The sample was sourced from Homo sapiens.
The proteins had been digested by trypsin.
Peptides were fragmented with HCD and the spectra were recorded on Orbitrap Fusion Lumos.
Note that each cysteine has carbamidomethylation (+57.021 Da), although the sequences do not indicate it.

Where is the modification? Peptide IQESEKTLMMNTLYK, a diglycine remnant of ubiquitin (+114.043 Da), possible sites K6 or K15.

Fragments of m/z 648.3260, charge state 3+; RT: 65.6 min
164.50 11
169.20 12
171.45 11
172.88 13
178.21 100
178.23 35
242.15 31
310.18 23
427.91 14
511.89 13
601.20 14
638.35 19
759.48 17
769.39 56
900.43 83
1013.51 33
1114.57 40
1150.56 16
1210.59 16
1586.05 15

Site: K6. Peptide: IQESEK[GG]TLMMNTLYK. y_6 at 769.39, y_7 at 900.43 and y_9 at 1114.57 can be matched with the modification on K6, but not with it on K15.

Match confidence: 99%
Peak labels:
- b_2, 242.15
- y_2, 310.18
- y_5, 638.35
- y_6, 769.39
- y_7, 900.43
- y_8, 1013.51
- y_9, 1114.57